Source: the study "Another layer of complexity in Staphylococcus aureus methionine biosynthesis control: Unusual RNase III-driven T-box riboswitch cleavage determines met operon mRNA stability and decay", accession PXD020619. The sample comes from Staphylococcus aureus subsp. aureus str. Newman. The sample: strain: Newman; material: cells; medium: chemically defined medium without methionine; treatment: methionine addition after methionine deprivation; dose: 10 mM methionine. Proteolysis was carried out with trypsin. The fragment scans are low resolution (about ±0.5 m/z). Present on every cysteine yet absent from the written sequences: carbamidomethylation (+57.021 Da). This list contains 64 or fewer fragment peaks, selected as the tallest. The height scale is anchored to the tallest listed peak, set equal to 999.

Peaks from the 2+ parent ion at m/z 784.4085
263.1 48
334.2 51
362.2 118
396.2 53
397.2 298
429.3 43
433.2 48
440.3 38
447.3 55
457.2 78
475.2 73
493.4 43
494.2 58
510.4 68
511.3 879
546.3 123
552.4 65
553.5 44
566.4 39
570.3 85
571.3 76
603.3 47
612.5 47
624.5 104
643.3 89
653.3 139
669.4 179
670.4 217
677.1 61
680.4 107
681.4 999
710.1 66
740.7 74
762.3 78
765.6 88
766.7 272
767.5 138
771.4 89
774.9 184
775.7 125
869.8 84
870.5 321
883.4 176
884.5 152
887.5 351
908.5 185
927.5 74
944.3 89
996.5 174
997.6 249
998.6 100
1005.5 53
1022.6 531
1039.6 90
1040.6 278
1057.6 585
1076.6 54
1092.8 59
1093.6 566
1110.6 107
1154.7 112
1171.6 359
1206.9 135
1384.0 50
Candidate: FDVIANQVGINPDR[Label:13C(6)15N(4)] (confidence 99%)
PTMs: a heavy SILAC label on R14
Elemental formula: C62[13C]6H108N16[15N]4O22
Error: -0.3 ppm
Explained intensity: 68%
Bonds covered: 9 of 13
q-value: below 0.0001
From protein: Amino acid ABC transporter, amino acid-binding protein (NWMN_2313, A0A0H3KAB2)
Measured neutral mass: 1566.802 Da
Ion assignments: 263.1 b2; 334.2 a3; 362.2 b3; 397.2 y3; 447.3 a4; 457.2 b4-H2O; 475.2 b4; 493.4 y4-H2O; 494.2 y4-NH3; 511.3 y4; 546.3 b5; 624.5 y5; 643.3 b6-NH3; 653.3 y12++; 681.4 y6; 771.4 b7-NH3; 775.7 precursor-H2O++; 870.5 b8-NH3; 887.5 b8; 908.5 y8; 927.5 b9-NH3; 1005.5 y9-NH3; 1022.6 y9; 1039.6 b10-H2O; 1040.6 b10-NH3; 1057.6 b10; 1076.6 y10-NH3; 1093.6 y10; 1154.7 b11-NH3; 1171.6 b11; 1206.9 y11